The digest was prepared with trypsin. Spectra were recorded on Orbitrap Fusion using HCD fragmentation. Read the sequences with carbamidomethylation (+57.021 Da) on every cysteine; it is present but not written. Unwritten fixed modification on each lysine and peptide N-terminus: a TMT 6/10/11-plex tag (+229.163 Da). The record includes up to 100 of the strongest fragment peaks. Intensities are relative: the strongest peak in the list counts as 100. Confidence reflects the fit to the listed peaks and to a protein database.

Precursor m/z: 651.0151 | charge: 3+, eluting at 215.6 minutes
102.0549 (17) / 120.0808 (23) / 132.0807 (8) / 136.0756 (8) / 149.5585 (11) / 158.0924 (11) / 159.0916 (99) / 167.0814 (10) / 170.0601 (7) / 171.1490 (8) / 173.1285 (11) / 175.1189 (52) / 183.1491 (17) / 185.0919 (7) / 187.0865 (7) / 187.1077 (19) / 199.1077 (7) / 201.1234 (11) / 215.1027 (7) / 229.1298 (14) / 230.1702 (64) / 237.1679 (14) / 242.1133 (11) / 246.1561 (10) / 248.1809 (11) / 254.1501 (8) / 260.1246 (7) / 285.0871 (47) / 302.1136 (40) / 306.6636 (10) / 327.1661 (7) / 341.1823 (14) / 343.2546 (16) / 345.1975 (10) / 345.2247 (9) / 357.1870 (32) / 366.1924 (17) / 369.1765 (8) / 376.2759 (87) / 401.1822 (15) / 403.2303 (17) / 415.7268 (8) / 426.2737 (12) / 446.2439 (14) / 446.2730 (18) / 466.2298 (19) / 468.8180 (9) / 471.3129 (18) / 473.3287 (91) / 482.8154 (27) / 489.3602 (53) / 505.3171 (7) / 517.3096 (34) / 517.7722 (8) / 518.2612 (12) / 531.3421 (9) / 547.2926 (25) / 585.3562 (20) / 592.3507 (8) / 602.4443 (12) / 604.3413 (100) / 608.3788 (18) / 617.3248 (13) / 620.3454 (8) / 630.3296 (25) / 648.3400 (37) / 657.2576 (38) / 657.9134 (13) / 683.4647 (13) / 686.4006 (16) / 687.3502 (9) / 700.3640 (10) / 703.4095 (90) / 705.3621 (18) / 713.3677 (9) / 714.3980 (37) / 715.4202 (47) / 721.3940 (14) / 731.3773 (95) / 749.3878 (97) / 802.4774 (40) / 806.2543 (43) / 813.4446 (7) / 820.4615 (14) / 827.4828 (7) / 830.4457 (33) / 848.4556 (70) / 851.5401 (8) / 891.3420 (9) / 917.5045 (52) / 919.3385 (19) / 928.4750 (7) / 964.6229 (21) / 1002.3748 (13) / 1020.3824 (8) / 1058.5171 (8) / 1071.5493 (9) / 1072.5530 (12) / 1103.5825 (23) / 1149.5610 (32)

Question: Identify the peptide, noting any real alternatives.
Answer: DTTTTVWDVVSATVAR, 0.99

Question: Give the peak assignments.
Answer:
y1-NH3 158.0924
imm. W 159.0916
TV-CO internal 173.1285
y1 175.1189
VS internal 187.1077
TV internal 201.1234
DV internal 215.1027
y2-NH3 229.1298
cleaved tag 230.1702
SAT-H2O internal 242.1133
y2 246.1561
SAT internal 260.1246
WD internal 302.1136
b1 345.1975
y3 345.2247
VWD internal 401.1822
b2 446.2439
y4 446.2730
y5 517.3096
b3 547.2926
y6 604.3413
a4 620.3454
b4-H2O 630.3296
b4 648.3400
y7 703.4095
a5 721.3940
b5-H2O 731.3773
b5 749.3878
y8 802.4774
a6 820.4615
b6-H2O 830.4457
b6 848.4556
y9 917.5045
y10 1103.5825
b8 1149.5610

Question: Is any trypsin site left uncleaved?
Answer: None present.

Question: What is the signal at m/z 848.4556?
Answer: m/z 848.4556 is b6: the first 6 residues (DTTTTV), charge 1+.